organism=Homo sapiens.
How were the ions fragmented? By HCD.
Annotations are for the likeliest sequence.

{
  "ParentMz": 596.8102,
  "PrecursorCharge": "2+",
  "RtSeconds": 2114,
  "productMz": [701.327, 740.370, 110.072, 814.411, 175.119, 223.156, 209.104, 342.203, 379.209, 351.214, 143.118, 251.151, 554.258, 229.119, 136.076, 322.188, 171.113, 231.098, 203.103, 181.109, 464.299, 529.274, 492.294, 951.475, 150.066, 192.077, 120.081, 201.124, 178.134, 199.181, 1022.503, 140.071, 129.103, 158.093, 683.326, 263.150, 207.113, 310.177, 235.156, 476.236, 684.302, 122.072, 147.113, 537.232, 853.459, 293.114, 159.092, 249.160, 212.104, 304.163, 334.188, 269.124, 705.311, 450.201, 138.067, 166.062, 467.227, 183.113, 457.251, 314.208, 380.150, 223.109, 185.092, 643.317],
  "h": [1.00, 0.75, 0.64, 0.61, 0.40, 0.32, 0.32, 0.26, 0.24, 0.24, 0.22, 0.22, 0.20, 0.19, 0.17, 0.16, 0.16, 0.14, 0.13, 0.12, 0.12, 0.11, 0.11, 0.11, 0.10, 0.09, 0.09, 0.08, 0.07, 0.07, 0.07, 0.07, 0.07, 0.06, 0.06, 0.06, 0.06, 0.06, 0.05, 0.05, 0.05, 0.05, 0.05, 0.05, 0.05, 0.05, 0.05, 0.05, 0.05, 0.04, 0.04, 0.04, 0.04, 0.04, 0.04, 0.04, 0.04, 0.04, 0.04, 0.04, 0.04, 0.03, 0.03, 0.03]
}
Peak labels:
  175.119 y1 +R
  304.163 y2 +E
  467.227 y3 +Y
  554.258 y4 +S
  701.327 y5 +F
  814.411 y6 +I
  951.475 y7 +H
  476.236 y7^2
  1022.503 y8 +A
  171.113 b2 +GL
  379.209 b4 +AH
  492.294 b5 +I
  158.093 y1-17
  450.201 y3-17
  537.232 y4-17
  684.302 y5-17
  143.118 a2
  351.214 a4
  464.299 a5
  181.109 AH-28 internal
  209.104 AH internal
  223.156 HI-28 internal
  251.151 HI internal
  293.114 YE internal
  322.188 LAH internal
  110.072 Imm-H
  120.081 Imm-F
  136.076 Imm-Y
Ranking: {"GLAHIFSYER": 0.99}
Mods: none
Precursor mass error: +1.8 ppm
Intensity explained: 65%
Source protein: Acid-sensing ion channel 1 (ASIC1, P78348)
Taxon: Homo sapiens
Order not fixed by the main ion series: G1-L2